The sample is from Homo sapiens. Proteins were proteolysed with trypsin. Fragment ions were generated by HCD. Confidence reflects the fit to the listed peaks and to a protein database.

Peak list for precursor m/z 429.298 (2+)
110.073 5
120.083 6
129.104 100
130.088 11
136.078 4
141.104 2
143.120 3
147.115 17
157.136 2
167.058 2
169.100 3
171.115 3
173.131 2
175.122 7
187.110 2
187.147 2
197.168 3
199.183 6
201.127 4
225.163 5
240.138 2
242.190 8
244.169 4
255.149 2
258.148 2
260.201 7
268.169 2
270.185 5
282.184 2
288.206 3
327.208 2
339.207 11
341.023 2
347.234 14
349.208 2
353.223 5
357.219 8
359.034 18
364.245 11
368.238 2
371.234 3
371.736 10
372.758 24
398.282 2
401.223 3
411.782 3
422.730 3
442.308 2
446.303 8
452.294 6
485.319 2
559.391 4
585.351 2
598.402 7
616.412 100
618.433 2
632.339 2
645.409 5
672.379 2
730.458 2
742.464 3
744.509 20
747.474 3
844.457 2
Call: LKGLVSIK
How sure: 0.95
Could also be: none found
Mods: none
Precursor neutral mass: 856.581 Da
Residues the ladder does not order: none
Peak identities:
mz,ion
129.104,y1-H2O+
130.088,y1-NH3+
143.120,GL-CO internal
147.115,y1+
169.100,VS-H2O internal
171.115,GL internal
173.131,SI-CO internal
187.110,VS internal
201.127,SI internal
225.163,b2-NH3+
242.190,b2+
260.201,y2+
270.185,GLV internal
282.184,b3-NH3+
347.234,y3+
357.219,GLVS internal
364.245,y7-NH3++
372.758,y7++
398.282,KGLV internal
446.303,y4+
559.391,y5+
598.402,b6+
616.412,y6+
744.509,y7+